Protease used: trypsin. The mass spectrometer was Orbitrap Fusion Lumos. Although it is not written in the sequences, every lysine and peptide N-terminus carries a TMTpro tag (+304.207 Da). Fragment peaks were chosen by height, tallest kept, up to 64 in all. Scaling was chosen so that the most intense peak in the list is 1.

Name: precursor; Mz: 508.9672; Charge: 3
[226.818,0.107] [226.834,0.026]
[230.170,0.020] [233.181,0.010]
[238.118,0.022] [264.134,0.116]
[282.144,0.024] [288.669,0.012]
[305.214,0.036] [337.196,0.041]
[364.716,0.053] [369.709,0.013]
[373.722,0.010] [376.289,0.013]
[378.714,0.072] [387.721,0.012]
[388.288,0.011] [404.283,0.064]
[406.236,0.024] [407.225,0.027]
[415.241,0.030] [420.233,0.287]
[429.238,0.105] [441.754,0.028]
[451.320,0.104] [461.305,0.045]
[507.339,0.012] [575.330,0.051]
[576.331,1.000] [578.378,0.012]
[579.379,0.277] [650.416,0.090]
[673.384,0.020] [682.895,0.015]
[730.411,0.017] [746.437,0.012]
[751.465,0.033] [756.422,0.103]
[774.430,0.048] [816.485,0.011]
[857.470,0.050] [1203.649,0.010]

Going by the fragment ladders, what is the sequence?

Neutral precursor mass: 1523.880 Da, from m/z 508.9672 at charge 3+.

The y ladder begins at 19.018 (water plus a proton) and is read from the C-terminus:
y1 451.320: +432.302 = K(+304.21)
y? 579.379: +128.059 = a gap that may be Q, or A + G (this step gives no order)
y? 650.416: +71.037 = A
y? 751.465: +101.049 = T
The gap from the last y ion to the whole peptide (MH+) is 773.42, which corresponds to a stretch of undetermined residues

b ladder (N-terminus first), start = proton (1.007):
b1 404.283: +403.276 = V with the terminal +304.21
b2 461.305: +57.022 = G
b3 576.331: +115.026 = D
b4 673.384: +97.053 = P
b5 774.430: +101.046 = T

Reading, N- to C-terminus: VGDPTTA[128.059 Da]K (unresolved stretches are given as masses).

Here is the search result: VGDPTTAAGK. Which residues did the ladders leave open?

Gap 128.059 -> AG (128.059)
The peptide's calculated mass is 1523.880 Da.

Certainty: very high
Annotation:
305.214: tag ion
376.289: a1
404.283: b1
451.320: y1
461.305: b2
576.331: b3
579.379: y3
650.416: y4
673.384: b4
746.437: a5
751.465: y5
756.422: b5-H2O
774.430: b5
857.470: b6-H2O